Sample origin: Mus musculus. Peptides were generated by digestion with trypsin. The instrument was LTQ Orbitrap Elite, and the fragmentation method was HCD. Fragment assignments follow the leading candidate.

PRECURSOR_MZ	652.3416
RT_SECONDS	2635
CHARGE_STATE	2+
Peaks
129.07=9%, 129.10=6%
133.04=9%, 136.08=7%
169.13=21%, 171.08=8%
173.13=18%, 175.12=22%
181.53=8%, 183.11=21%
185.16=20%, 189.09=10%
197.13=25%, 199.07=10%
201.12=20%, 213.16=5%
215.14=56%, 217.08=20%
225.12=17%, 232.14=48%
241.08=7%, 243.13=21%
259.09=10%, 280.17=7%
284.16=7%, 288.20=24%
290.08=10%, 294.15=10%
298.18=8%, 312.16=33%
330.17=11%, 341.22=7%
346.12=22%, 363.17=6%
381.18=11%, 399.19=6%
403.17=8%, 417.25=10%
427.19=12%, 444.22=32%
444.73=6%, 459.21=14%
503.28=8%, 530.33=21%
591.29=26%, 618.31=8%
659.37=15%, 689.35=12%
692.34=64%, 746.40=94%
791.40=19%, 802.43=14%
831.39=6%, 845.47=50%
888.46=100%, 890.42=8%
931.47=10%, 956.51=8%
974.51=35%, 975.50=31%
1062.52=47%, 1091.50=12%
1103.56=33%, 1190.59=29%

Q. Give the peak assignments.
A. 175.12 = y1, 288.20 = y2, 417.25 = y3, 530.33 = y4, 659.37 = y5, 746.40 = y6, 845.47 = y7, 974.51 = y8, 1103.56 = y9, 1190.59 = y10, 201.12 = b2, 330.17 = b3, 459.21 = b4, 956.51 = y8-18, 183.11 = b2-18, 312.16 = b3-18, 173.13 = a2, 346.12 = int SEE

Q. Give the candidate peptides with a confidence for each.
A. LSEEVSELELR
Match confidence: confident
Other contenders: nothing close
Likely interfering peptide: ELSSPVTFPDGR, 2+, precursor 652.83. Ions: 232.14 = y2, 243.13 = b2, 444.22 = y4, 591.29 = y5, 692.34 = y6, 791.40 = y7, 888.46 = y8, 1062.52 = y10